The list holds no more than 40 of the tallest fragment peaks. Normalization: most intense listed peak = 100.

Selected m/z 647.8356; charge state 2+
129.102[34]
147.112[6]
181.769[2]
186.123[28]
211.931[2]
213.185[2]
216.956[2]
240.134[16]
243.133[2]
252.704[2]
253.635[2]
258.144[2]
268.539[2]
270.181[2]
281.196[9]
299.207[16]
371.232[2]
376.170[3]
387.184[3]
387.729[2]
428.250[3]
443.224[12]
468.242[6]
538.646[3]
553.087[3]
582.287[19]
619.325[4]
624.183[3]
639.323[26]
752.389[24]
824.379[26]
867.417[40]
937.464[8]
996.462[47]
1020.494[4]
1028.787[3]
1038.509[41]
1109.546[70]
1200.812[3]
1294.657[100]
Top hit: GKLEDAVNYGTK (0.99)
Molecular formula: C56H91N15O20; Theoretical neutral mass: 1293.6565 Da; Error: +0.1 ppm; Explained intensity: 74%; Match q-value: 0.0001
Matched peaks: 129.102 (y1-H2O) | 147.112 (y1) | 186.123 (b2) | 243.133 (LE internal) | 281.196 (b3-H2O) | 299.207 (b3) | 428.250 (b4) | 468.242 (y4) | 582.287 (y5) | 619.325 (y11²⁺) | 639.323 (p-NH3²⁺) | 752.389 (y7) | 867.417 (y8) | 996.462 (y9) | 1109.546 (y10) | 1294.657 (p)

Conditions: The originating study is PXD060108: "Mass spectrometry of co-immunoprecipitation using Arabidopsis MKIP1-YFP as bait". Sample species: Arabidopsis thaliana. Sample details: strain: Col-0; extract: anti-YFP co-immunoprecipitate. The digesting enzyme was trypsin. Instrument | Q Exactive. Peaks come from MaxQuant's processed lists, in which most multiply charged fragments are given as 1+.